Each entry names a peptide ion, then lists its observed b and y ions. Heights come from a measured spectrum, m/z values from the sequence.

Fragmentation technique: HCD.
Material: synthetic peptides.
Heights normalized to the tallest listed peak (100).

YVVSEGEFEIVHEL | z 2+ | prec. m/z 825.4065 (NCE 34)
263.139	100 (b2)
398.203	66 (y3)
497.272	22 (y4)
1288.606	20 (y11)
1072.531	14 (y9)
1387.674	13 (y12)
610.356	11 (y5)
886.467	9 (y7)
739.398	8 (y6)
362.207	6 (b3)
1201.573	5 (y10)
449.239	3 (b4)
1015.509	3 (y8)
764.346	2 (b7)
132.102	1 (y1)

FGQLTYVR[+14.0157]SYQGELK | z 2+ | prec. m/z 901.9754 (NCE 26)
260.197	100 (y2)
1543.754	89 (b13)
772.381	85 (b13++)
1357.711	77 (y11)
828.923	70 (b14++)
333.156	53 (b3)
446.261	53 (y4)
147.113	36 (y1)
679.349	35 (b11++)
1656.838	35 (b14)
1229.631	33 (b10)
1256.663	33 (y10)
824.415	18 (y7)
799.930	17 (y13++)
828.441	17 (y14++)
994.532	15 (y8)
1093.600	15 (y9)
735.901	12 (y12++)
1470.795	10 (y12)

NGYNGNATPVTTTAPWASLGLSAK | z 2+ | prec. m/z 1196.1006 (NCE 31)
1599.874	100 (y16)
1029.573	89 (y10)
1403.753	27 (y14)
675.404	24 (y7)
475.287	22 (y5)
1100.610	22 (y11)
335.135	20 (b3)
1201.658	17 (y12)
1700.922	17 (y17)
746.441	15 (y8)
1302.705	15 (y13)
305.182	13 (y3)
588.372	13 (y6)
691.279	13 (b7)
792.327	12 (b8)
172.072	8 (b2)
449.178	6 (b4)
506.199	6 (b5)
932.520	5 (y9)
218.150	4 (y2)
418.266	4 (y4)
620.242	4 (b6)
1502.821	4 (y15)
988.448	3 (b10)
1943.023	3 (y20)
147.113	2 (y1)
800.441	2 (y16++)
1362.628	2 (b14)

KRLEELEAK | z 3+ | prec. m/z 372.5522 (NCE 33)
218.150	100 (y2)
147.113	91 (y1)
656.373	44 (b5)
347.193	28 (y3)
460.277	28 (y4)
494.277	19 (y8++)
527.330	16 (b4)
769.457	12 (b6)
589.319	11 (y5)
328.690	8 (b5++)
485.272	8 (b8++)
898.499	8 (b7)
285.203	6 (b2)
385.232	5 (b6++)
398.287	3 (b3)
449.753	3 (b7++)
718.362	3 (y6)
230.642	2 (y4++)

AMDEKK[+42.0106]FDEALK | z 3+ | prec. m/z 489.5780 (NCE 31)
632.825	100 (y10++)
510.790	43 (y8++)
575.304	39 (y5)
698.345	38 (y11++)
892.477	36 (y7)
722.372	33 (y6)
147.113	32 (y1)
460.277	19 (y4)
203.085	13 (b2)
260.197	13 (y2)
331.234	8 (y3)
1020.572	7 (y8)
1136.493	3 (b9)

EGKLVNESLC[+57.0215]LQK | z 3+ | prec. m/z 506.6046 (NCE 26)
548.286	100 (y4)
661.370	74 (y5)
748.402	66 (y6)
388.255	21 (y3)
147.113	20 (y1)
877.445	18 (y7)
275.171	11 (y2)
331.189	10 (y5++)
274.647	9 (y4++)
374.705	7 (y6++)
527.319	6 (b5)
770.404	6 (b7)
857.436	5 (b8)
641.362	4 (b6)
694.882	4 (y12++)
991.488	4 (y8)
428.250	2 (b4)
315.166	1 (b3)
385.706	1 (b7++)
429.222	1 (b8++)

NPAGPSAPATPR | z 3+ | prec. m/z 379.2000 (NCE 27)
541.309	100 (y5)
271.158	85 (y5++)
524.246	77 (b6)
595.283	62 (b7)
212.103	54 (b2)
340.162	54 (b4)
444.257	46 (y4)
283.140	38 (b3)
175.119	23 (y1)
272.172	23 (y2)
373.219	23 (y3)

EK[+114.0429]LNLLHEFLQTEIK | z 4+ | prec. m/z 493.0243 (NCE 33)
490.287	100 (y4)
260.197	64 (y2)
147.113	45 (y1)
546.296	39 (b8++)
618.346	35 (y5)
619.830	32 (b9++)
372.188	19 (b2)
389.239	16 (y3)
485.272	13 (b3)
572.803	12 (y9++)
676.372	12 (b10++)
481.775	9 (b7++)
1007.541	8 (y8)
712.399	7 (b5)
629.346	6 (y10++)
245.647	5 (y4++)
878.498	5 (y7)
599.315	4 (b4)
608.328	4 (b14+++)
685.888	4 (y11++)
742.909	4 (y12++)
790.925	4 (b12++)
825.483	4 (b6)
243.140	3 (b3++)
309.676	3 (y5++)
451.250	3 (b10+++)
731.430	3 (y6)
1091.584	3 (b8)
1238.653	3 (b9)